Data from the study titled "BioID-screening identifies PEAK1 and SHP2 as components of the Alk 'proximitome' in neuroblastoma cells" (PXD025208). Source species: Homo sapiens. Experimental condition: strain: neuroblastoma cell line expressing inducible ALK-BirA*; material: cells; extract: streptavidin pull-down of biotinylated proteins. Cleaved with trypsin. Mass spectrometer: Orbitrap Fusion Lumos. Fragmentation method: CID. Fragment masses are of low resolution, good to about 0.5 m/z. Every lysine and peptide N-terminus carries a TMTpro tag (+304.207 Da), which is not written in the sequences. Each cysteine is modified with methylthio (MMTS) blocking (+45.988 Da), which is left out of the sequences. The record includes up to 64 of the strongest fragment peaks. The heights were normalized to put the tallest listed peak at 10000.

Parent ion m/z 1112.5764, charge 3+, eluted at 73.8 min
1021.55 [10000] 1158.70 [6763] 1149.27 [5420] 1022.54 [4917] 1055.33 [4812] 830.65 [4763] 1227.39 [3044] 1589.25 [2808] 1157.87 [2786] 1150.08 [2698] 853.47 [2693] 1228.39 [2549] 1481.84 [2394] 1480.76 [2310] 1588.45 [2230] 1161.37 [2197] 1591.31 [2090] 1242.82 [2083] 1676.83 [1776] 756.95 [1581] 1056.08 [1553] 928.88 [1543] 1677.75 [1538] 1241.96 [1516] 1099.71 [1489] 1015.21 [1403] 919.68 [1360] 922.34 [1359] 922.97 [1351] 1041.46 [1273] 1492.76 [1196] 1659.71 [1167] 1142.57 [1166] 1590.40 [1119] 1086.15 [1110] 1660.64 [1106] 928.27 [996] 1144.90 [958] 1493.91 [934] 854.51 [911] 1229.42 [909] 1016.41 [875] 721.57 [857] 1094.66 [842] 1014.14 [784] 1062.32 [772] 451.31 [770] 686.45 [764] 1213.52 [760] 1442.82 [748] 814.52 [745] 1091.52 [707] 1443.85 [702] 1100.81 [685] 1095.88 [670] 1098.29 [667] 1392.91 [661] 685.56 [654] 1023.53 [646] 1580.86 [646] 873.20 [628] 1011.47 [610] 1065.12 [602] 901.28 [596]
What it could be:
- CVACQNPDKPSPSTSVPAPASFK, probability 99%
Modified residues: only the fixed ones | Chemical formula: C126[13C]21H238N30[15N]6O42S4 | Calculated mass: 3334.7004 Da | Precursor error: +2.1 ppm | Intensity explained: 52% | Cleavages seen: 10 of 22 | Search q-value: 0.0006 | Stretches of unproven order: C1-Q5, P7-D8, P10-S11, P12-T14, S15-V16, P17-A18, P19-A20, S21-F22
Labelled peaks:
1021.55 [10000](y7) 1158.70 [6763](?) 1149.27 [5420](b16-H2O 2+) 1022.54 [4917](y7 iso1) 1055.33 [4812](y15 2+) 830.65 [4763](b9 2+) 1227.39 [3044](b8) 1589.25 [2808](?) 1157.87 [2786](b16 2+) 1150.08 [2698](?) 853.47 [2693](y5) 1228.39 [2549](b8 iso1) 1481.84 [2394](?) 1480.76 [2310](?) 1588.45 [2230](?) 1161.37 [2197](y17 2+) 1591.31 [2090](?) 1242.82 [2083](?) 1676.83 [1776](y14) 756.95 [1581](?) 1056.08 [1553](?) 928.88 [1543](?) 1677.75 [1538](y14 iso1) 1241.96 [1516](b18 2+) 1099.71 [1489](b15-H2O 2+) 1015.21 [1403](?) 919.68 [1360](?) 922.34 [1359](b11 2+) 922.97 [1351](?) 1041.46 [1273](?) 1492.76 [1196](y12) 1659.71 [1167](b9) 1142.57 [1166](?) 1590.40 [1119](?) 1086.15 [1110](?) 1660.64 [1106](b9 iso1) 928.27 [996](?) 1144.90 [958](?) 1493.91 [934](y12 iso1) 854.51 [911](y5 iso1) 1229.42 [909](?) 1016.41 [875](?) 721.57 [857](?) 1094.66 [842](?) 1014.14 [784](?) 1062.32 [772](?) 451.31 [770](y1) 686.45 [764](?) 1213.52 [760](?) 1442.82 [748](?) 814.52 [745](?) 1091.52 [707](?) 1443.85 [702](?) 1100.81 [685](?) 1095.88 [670](?) 1098.29 [667](?) 1392.91 [661](?) 685.56 [654](y3) 1023.53 [646](?) 1580.86 [646](?) 873.20 [628](?) 1011.47 [610](?) 1065.12 [602](b14 2+) 901.28 [596](b5)